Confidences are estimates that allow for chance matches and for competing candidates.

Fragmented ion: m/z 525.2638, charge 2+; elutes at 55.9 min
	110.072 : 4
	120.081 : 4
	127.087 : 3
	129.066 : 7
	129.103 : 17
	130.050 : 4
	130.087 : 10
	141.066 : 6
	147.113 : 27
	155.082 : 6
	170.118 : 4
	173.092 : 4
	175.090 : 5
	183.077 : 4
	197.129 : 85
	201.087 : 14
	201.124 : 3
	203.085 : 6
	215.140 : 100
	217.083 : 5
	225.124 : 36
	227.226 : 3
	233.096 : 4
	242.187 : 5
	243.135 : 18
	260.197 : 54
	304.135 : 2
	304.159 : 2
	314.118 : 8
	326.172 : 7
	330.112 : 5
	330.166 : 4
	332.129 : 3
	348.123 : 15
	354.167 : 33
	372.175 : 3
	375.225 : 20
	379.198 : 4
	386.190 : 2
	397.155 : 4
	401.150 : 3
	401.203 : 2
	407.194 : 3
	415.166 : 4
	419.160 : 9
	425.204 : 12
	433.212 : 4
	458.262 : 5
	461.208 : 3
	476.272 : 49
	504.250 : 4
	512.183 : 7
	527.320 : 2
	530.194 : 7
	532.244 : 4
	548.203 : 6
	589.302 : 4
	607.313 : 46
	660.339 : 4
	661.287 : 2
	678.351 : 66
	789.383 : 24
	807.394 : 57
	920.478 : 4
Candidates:
* ELEAMTDLK, probability 99%
PTMs: none
Molecular formula: C44H76N10O17S
Mass error: +1.9 ppm
Matched intensity: 78%
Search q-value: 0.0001
Precursor neutral mass: 1048.513 Da
Assignments: a2+ (215.140); y6+ (678.351); y7+ (807.394); y2+ (260.197); y4+ (476.272); y5+ (607.313); b2-H2O+ (225.124); b3-H2O+ (354.167); y1+ (147.113); y7-H2O+ (789.383); y3+ (375.225); b2+ (243.135); y1-H2O+ (129.103); MTD internal (348.123); EA internal (201.087); b4-H2O+ (425.204); y1-NH3+ (130.087); AMTD internal (419.160); EAM-H2O internal (314.118); AM internal (203.085); MTD-H2O internal (330.112); y2-H2O+ (242.187); AM-CO internal (175.090); TD internal (217.083); y4-H2O+ (458.262); y5-H2O+ (589.302); EA-H2O internal (183.077); TDL internal (330.166); EA-CO internal (173.092); MT internal (233.096); y8+ (920.478); y6-H2O+ (660.339); MTDL internal (461.208); EAM internal (332.129); b3+ (372.175); y5++ (304.159); AMT internal (304.135)

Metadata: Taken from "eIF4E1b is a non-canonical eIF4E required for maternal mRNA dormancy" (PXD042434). Sample origin: Danio rerio. Cleavage enzyme: trypsin. How were the ions fragmented? By HCD.